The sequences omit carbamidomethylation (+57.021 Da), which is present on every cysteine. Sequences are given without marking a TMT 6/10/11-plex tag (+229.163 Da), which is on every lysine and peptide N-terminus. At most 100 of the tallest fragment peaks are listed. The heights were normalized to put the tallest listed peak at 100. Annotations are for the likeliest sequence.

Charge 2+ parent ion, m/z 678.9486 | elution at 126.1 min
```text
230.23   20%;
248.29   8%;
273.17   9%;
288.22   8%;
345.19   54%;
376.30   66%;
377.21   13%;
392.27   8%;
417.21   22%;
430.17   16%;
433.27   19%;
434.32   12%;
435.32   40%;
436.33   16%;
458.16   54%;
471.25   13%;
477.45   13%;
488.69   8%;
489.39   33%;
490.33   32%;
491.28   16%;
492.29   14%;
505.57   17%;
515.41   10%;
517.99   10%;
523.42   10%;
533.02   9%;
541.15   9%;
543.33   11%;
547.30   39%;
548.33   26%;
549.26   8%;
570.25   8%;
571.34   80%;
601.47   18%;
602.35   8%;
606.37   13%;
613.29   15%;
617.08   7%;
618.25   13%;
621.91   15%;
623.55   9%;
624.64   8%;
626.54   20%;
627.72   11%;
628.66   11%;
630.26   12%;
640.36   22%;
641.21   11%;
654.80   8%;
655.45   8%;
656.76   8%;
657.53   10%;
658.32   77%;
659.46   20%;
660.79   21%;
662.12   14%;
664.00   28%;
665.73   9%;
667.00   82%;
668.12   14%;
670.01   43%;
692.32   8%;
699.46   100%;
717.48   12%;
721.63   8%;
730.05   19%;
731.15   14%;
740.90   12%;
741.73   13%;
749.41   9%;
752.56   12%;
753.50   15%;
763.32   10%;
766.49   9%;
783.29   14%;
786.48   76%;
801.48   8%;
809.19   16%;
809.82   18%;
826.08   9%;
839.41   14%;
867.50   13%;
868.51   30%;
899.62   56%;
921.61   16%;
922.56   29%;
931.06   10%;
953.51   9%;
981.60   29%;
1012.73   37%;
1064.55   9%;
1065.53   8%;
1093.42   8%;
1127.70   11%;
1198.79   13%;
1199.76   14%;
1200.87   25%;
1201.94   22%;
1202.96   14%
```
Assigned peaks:
m/z 376.30: y(1) +K
m/z 489.39: y(2) +L
m/z 699.46: y(4) +PL
m/z 786.48: y(5) +S
m/z 899.62: y(6) +L
m/z 1012.73: y(7) +I
m/z 345.19: b(1) +D
m/z 458.16: b(2) +I
m/z 571.34: b(3) +L
m/z 658.32: b(4) +S
m/z 868.51: b(6) +PL
m/z 981.60: b(7) +L
m/z 640.36: b(4)-H2O
m/z 430.17: a(2)
m/z 543.33: a(3)
m/z 670.01: precursor-H2O++
m/z 377.21: y(1) isotope
m/z 641.21: b(4)-H2O isotope
m/z 659.46: b(4) isotope
Likeliest peptide: DILSPLLK (99%)
Modifications: only the fixed ones | Chemical formula: C58[13C]8H115N11[15N]2O16 | Monoisotopic mass: 1355.8794 Da | Matched intensity: 41% | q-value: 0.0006 | Taxon: Paratrimastix pyriformis | Neutral mass: 1355.883 Da | Stretches of unproven order: P5-L6

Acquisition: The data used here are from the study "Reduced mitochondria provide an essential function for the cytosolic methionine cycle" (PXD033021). The analysed material came from Paratrimastix pyriformis. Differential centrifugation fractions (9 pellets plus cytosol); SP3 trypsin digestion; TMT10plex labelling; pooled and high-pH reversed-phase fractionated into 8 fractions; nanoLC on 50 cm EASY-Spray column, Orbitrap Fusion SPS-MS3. The sample: material: cells; tmt channels: differential centrifugation subcellular fractions (LOPIT). Proteins were proteolysed with trypsin. Mass spectrometer: Orbitrap Fusion. Fragmentation method: CID. Fragments were measured at unit resolution, so match them within 0.5 m/z.